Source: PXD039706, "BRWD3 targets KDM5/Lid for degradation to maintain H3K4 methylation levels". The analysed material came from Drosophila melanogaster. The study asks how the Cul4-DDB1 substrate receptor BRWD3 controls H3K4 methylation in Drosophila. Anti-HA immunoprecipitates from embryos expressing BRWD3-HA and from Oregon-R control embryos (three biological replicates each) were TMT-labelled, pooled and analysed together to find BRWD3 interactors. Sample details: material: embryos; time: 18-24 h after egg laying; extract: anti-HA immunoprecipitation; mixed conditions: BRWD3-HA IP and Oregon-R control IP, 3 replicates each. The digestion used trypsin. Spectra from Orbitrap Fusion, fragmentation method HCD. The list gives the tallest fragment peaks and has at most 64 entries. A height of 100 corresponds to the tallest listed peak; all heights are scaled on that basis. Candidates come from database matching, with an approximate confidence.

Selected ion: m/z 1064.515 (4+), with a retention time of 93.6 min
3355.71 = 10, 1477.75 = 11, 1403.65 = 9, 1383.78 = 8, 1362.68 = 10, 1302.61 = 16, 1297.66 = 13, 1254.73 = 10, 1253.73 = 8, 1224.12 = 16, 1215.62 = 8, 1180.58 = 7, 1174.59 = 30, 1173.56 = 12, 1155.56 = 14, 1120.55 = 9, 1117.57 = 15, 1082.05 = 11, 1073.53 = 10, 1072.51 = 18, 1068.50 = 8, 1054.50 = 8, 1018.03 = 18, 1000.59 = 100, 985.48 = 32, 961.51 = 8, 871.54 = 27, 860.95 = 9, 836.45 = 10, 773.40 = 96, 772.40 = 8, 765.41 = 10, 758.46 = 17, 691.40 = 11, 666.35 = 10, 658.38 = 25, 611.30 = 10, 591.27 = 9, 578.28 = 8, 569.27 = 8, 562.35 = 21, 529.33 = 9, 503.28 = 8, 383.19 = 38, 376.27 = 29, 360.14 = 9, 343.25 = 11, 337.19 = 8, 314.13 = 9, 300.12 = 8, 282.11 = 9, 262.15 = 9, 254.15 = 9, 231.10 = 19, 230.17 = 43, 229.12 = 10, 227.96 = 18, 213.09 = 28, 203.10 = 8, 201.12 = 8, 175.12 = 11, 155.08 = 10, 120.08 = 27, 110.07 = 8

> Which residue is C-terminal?
Residue: lysine (K).

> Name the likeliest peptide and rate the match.
[TMT6plex]-WLEDPDSTETEEFVNAQNSISRPFLENGEEWK[TMT6plex], good, 95%

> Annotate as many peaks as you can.
ion	m/z
y1	376.27
y2	562.35
y3	691.40
y7	1120.55
y10	1477.75
y12++	860.95
y15++	1018.03
y16++	1082.05
y17++	1117.57
y18++	1174.59
y19++	1224.12
y20++	1297.66
b2	529.33
b3	658.38
b4	773.40
b6	985.48
b7	1072.51
b8	1173.56
b9	1302.61
b10	1403.65
y8-H2O	1215.62
y9-H2O	1362.68
y16-NH3++	1073.53
b7-H2O	1054.50
b8-H2O	1155.56
internal SI	201.12
internal TE-CO	203.10
internal DP	213.09
internal TE	231.10
internal PDS-H2O	282.11
internal PDS	300.12
internal ETE	360.14
immonium F	120.08
tag ion	230.17

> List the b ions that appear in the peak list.
b2, b3, b4, b6, b7, b8, b9 and b10.

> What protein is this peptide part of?
Prolyl endopeptidase (Dmel\CG5355, Q9VKW5), residues 74 to 105 (other genes whose proteins hold it: 1).

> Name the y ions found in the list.
y1, y2, y3, y7, y10, y12, y15, y16, y17, y18, y19 and y20.